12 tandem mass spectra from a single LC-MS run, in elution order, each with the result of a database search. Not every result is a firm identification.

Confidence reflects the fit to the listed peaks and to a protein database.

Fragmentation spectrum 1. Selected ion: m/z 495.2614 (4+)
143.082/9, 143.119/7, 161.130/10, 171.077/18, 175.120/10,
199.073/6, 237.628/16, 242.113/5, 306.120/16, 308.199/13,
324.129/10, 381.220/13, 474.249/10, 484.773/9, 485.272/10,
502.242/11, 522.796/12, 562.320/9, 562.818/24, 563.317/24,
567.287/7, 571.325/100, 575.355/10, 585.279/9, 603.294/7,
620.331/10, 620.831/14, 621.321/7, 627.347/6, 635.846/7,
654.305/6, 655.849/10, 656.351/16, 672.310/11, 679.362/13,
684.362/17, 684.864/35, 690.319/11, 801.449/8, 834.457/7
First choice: not identified

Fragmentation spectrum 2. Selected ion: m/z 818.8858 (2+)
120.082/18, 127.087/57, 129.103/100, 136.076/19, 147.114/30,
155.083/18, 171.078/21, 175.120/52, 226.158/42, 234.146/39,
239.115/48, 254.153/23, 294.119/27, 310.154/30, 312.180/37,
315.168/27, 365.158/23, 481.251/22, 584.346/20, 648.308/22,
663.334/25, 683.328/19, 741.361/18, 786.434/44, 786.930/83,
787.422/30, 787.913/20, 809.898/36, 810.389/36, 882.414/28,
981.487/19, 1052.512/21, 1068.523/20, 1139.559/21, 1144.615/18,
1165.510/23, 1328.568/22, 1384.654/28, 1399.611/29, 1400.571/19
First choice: unassigned

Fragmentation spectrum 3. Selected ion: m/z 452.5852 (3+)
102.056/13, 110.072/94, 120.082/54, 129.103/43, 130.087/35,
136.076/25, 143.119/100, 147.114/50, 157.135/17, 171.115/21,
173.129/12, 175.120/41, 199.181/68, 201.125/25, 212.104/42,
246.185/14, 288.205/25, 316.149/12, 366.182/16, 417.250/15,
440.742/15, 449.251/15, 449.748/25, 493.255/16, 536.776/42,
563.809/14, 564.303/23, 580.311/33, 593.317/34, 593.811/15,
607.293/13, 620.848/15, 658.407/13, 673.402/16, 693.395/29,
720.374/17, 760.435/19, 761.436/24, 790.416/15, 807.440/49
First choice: GLLSSLDH[Carbamidomethyl]TSIR
Confidence: 0.70
Ions assigned: a2 = 143.119 | imm(H) = 110.072 | y9(2+) = 536.776 | y1 = 175.120 | y10(2+) = 593.317 | y7(2+) = 449.748 | y2 = 288.205 | b2 = 171.115 | y8(2+) = 493.255 | y7-H2O(2+) = 440.742

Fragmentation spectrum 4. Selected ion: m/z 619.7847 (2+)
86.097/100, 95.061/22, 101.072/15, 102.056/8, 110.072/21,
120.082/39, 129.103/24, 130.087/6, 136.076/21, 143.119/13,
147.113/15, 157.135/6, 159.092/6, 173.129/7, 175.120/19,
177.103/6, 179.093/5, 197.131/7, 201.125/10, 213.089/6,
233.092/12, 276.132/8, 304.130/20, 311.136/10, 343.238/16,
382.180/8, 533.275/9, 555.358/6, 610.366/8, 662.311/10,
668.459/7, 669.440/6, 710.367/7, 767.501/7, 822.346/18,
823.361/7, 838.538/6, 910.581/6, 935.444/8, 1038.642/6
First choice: [Formyl]-FGALC[Carbamidomethyl]EAETGR
Confidence: 0.85
Precursor mass error: +12.2 ppm; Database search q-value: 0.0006; Residues whose order the peaks leave open: F1-G2, A7-G10
Ions assigned: imm(L/I) = 86.097 | imm(F) = 120.082 | b3 = 304.130 | y1 = 175.120 | y7 = 822.346 | b2 = 233.092 | y6 = 662.311 | y5 = 533.275 | y8 = 935.444 | imm(E) = 102.056 | a3 = 276.132

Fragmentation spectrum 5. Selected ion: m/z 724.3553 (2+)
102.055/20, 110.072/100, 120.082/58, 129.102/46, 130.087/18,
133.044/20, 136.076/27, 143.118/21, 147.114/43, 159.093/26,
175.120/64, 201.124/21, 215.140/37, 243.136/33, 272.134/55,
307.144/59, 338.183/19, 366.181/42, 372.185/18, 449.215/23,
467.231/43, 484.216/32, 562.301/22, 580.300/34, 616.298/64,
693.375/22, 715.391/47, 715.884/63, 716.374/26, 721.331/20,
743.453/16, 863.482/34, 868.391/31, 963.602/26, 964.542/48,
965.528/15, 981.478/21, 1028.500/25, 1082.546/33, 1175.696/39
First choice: [Formyl]-SLHTLFGDELC[Carbamidomethyl]K
Confidence: 0.75
Alternatives: SLHT[Formyl]LFGDELC[Carbamidomethyl]K (0.10)
Same sequence; the site is what is uncertain.
Ions assigned (top candidate): imm(H) = 110.072 | y2 = 307.144 | imm(F) = 120.082 | y1-H2O = 129.102 | b4 = 467.231 | y1 = 147.114 | b3 = 366.181 | b5 = 580.300 | y9 = 1082.546 | y7 = 868.391 | b4-H2O = 449.215 | b5-H2O = 562.301 | y8 = 981.478 | a2 = 201.124 | y6 = 721.331 | imm(C(cam)) = 133.044 | imm(E) = 102.055 | a3 = 338.183 | y1-NH3 = 130.087

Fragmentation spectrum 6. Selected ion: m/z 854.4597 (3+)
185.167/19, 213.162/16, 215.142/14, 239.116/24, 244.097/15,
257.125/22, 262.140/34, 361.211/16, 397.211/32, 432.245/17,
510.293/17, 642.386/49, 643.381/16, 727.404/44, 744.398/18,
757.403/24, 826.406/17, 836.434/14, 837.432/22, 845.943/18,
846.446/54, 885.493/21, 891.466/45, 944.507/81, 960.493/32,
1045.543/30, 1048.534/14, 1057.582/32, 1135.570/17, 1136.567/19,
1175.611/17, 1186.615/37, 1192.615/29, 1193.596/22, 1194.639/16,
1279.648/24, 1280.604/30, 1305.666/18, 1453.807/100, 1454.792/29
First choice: VLMEK[Methyl]EFPGFLENQKDPLAVDK
Confidence: 0.50
Alternatives: VLME[Methyl]KEFPGFLENQKDPLAVDK (0.20); VLMEKE[Methyl]FPGFLENQKDPLAVDK (0.20)
Same sequence; the site is what is uncertain.
Ions assigned (top candidate): y6 = 642.386 | b7 = 891.466 | y2 = 262.140 | DPLA internal = 397.211 | b16(2+) = 960.493 | b9 = 1045.543 | b10 = 1192.615 | y7 = 757.403 | y8 = 885.493 | a2 = 185.167 | b6 = 744.398 | b11 = 1305.666 | y4 = 432.245 | b2 = 213.162 | y3 = 361.211

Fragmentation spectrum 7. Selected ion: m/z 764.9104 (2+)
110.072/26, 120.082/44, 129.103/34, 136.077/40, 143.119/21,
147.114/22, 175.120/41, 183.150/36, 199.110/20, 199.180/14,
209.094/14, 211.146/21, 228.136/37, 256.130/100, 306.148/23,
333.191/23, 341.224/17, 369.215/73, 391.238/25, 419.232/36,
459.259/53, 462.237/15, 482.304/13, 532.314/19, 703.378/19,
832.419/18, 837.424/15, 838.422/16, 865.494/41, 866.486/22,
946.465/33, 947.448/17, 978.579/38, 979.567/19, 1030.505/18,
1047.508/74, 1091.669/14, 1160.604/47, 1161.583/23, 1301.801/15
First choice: [Formyl]-NILLTNEQLESAR
Confidence: 0.85
Precursor mass error: +11.1 ppm; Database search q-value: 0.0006; Residues whose order the peaks leave open: N1-I2, Q8-L9, S11-A12
Ions assigned: b2 = 256.130 | y9 = 1047.508 | b3 = 369.215 | y10 = 1160.604 | y1 = 175.120 | a2 = 228.136 | y8 = 946.465 | y3 = 333.191 | y6 = 703.378 | y7 = 832.419 | a3 = 341.224 | y4 = 462.237 | b4 = 482.304

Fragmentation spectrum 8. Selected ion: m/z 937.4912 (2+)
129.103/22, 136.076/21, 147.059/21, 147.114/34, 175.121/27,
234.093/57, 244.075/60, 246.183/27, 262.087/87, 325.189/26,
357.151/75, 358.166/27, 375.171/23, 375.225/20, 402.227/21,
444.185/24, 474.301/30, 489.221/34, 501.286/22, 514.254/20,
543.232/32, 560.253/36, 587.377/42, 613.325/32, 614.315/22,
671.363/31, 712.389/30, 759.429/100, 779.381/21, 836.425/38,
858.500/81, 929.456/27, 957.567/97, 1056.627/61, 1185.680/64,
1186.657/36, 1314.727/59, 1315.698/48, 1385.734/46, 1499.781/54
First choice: [Carbamyl]-MSINAEEVVVGDLVEVK
Confidence: 0.70
Ions assigned: y7 = 759.429 | y9 = 957.567 | b2 = 262.087 | y8 = 858.500 | y11 = 1185.680 | y10 = 1056.627 | b2-H2O = 244.075 | y12 = 1314.727 | a2 = 234.093 | y14 = 1499.781 | y13 = 1385.734 | y5 = 587.377 | b5 = 560.253 | y1 = 147.114 | b4 = 489.221 | b5-NH3 = 543.232 | y4 = 474.301 | y2 = 246.183 | b3 = 375.171 | y1-H2O = 129.103 | a1 = 147.059 | y3 = 375.225

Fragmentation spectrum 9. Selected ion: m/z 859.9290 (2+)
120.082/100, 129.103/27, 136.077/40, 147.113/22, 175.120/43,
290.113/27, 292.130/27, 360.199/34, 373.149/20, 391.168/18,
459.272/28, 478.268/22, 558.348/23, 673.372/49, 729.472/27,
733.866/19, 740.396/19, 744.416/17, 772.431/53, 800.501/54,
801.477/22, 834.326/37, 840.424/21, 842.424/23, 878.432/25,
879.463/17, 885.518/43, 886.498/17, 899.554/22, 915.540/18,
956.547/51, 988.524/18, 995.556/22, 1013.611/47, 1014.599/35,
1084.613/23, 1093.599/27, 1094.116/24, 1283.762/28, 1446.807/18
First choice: [Formyl]-GFGTDEQAIVDVVANR
Confidence: 0.85
Precursor mass error: +9.5 ppm; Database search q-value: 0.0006; Residues whose order the peaks leave open: G1-G3, D5-E6, D11-V12, A14-N15
Ions assigned: imm(F) = 120.082 | y7 = 772.431 | y9 = 956.547 | y6 = 673.372 | y8 = 885.518 | y1 = 175.120 | b8 = 834.326 | y3 = 360.199 | y4 = 459.272 | b3 = 290.113 | y10 = 1084.613 | b4-H2O = 373.149 | b4 = 391.168

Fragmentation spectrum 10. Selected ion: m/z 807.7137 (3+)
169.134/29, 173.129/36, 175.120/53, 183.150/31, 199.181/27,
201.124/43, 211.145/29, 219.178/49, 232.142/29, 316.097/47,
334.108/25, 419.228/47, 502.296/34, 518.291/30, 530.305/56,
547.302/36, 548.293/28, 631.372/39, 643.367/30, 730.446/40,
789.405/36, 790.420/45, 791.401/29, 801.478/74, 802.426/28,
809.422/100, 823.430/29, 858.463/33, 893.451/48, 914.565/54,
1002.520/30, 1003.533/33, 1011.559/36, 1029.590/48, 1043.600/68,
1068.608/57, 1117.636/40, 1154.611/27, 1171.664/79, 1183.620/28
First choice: DC[Carbamidomethyl]PVSSYNEWDPLE[Carbamidomethyl]EVIVGR
Confidence: 0.20
Alternatives: DC[Carbamidomethyl]PVSSYNEWDPLEE[Carbamidomethyl]VIVGR (0.20)
Same sequence; the site is what is uncertain.
Ions assigned (top candidate): y9 = 1068.608 | y1 = 175.120 | y7 = 858.463 | y2 = 232.142 | y10 = 1183.620

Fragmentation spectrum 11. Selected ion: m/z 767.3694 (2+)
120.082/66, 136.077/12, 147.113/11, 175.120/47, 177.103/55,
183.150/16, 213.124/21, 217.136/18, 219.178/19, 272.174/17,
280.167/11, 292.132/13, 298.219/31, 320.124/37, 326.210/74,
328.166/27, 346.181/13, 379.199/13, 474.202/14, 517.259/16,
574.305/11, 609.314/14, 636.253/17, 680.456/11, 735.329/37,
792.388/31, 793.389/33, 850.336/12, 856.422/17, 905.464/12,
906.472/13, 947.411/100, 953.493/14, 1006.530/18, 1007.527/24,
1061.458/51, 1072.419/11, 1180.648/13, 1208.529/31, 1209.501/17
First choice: [Formyl]-LALFNPDVC[Carbamidomethyl]WDR
Confidence: 0.85
Precursor mass error: +10.5 ppm; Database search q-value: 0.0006; Residues whose order the peaks leave open: L1-A2, C9-D11
Ions assigned: y7 = 947.411 | b3 = 326.210 | imm(F) = 120.082 | y8 = 1061.458 | y1 = 175.120 | y5 = 735.329 | a3 = 298.219 | y9 = 1208.529 | b2 = 213.124 | y4 = 636.253 | y7(2+) = 474.202 | y6 = 850.336

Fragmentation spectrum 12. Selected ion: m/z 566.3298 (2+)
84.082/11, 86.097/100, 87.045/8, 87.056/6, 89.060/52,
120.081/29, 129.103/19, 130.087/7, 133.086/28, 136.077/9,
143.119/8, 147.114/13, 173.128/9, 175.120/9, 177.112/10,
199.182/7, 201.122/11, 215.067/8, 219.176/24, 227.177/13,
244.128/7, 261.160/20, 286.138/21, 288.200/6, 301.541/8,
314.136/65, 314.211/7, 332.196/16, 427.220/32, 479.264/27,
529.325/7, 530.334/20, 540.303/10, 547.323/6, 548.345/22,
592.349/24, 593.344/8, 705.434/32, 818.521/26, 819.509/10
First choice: [Formyl]-DAVLLLFANK
Confidence: 0.90
Precursor mass error: +10.1 ppm; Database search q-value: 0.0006; Residues whose order the peaks leave open: D1-A2
Ions assigned: imm(L/I) = 86.097 | b3 = 314.136 | b4 = 427.220 | y6 = 705.434 | imm(F) = 120.081 | y4 = 479.264 | y7 = 818.521 | y5 = 592.349 | a3 = 286.138 | y2 = 261.160 | y1-H2O = 129.103 | y3 = 332.196 | LL internal = 227.177 | y1 = 147.114 | imm(K-NH3) = 84.082 | b5 = 540.303 | b2 = 215.067 | y2-NH3 = 244.128 | y1-NH3 = 130.087 | LL-CO internal = 199.182 | imm(N) = 87.056

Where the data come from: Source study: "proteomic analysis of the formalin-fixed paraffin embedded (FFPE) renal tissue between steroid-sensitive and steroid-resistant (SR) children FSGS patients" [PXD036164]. The sample under study is from Homo sapiens. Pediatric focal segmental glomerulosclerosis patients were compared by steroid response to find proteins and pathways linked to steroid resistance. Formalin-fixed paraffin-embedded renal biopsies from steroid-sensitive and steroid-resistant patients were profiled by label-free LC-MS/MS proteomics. Sample details: material: kidney biopsy, formalin-fixed paraffin-embedded; clinical group: focal segmental glomerulosclerosis (children). Proteolytic enzyme: trypsin. Fragmentation was carried out by HCD, with Q Exactive HF as the instrument.